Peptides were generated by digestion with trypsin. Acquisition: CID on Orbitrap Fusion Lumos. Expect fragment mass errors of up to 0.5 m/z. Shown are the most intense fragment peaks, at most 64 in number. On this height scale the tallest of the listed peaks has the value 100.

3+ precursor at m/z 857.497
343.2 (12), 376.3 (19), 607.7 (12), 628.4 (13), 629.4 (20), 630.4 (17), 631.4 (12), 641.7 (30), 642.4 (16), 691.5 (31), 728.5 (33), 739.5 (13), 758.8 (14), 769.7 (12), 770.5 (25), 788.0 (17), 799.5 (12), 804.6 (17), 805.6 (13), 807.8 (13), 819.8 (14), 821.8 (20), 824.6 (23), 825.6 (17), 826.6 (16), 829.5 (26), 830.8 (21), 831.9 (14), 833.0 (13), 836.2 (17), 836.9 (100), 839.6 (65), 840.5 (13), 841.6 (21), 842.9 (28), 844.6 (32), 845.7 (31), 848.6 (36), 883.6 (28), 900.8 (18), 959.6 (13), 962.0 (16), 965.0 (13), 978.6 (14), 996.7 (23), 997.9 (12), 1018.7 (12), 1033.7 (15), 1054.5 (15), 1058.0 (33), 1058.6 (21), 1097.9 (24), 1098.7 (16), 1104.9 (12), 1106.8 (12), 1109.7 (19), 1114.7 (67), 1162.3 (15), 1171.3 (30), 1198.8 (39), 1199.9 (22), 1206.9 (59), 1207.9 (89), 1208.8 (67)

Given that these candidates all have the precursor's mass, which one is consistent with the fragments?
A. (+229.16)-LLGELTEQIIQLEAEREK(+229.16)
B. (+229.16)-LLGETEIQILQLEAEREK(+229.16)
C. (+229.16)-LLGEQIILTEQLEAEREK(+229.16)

C; (+229.16)-LLGEQIILTEQLEAEREK(+229.16). b and y ion matches: 8 for A, 8 for B and 15 for C.

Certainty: near certain, 99%
Explained peaks: 343.2 b1+ | 376.3 y1+ | 642.4 b4+ | 770.5 b5+ | 788.0 y11++ | 844.6 y12++ | 883.6 b6+ | 965.0 y14++ | 978.6 b7-H2O+ | 996.7 b7+ | 997.9 b7+ M+1 | 1033.7 b16++ | 1058.0 y16++ | 1109.7 b8+ | 1114.7 y17++